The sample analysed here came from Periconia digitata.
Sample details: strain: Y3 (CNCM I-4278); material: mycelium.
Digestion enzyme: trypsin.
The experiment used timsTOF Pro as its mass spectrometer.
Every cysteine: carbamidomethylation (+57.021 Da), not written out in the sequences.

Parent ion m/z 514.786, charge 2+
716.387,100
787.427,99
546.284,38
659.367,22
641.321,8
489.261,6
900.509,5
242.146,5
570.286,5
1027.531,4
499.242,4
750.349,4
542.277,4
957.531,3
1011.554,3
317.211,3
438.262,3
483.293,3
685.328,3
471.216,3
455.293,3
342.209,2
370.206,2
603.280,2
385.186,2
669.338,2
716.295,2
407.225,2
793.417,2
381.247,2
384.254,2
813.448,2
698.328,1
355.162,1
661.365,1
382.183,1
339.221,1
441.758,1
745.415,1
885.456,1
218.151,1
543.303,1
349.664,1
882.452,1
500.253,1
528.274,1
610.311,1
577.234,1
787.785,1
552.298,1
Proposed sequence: AGLAGLGGDVAK 0.99
Matched intensity: 80%; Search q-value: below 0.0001; Source protein: Uncharacterized protein (PDIGIT_LOCUS14004, A0A9W4XQR5); Protein's organism: Periconia digitata; Measured neutral mass: 1027.557 Da; Order not fixed by the main ion series: G8-D9
Peaks accounted for:
- y(2), 218.15
- y(3), 317.21
- y(5), 489.26
- y(6), 546.28
- y(7), 659.37
- y(8), 716.39
- y(9), 787.43
- y(10), 900.51
- y(11), 957.53
- b(3), 242.15
- b(5), 370.21
- b(6), 483.29
- b(11), 882.45
- y(6)-H2O, 528.27
- y(10)-H2O++, 441.76
- b(10)-H2O, 793.42
- a(5), 342.21
- a(6), 455.29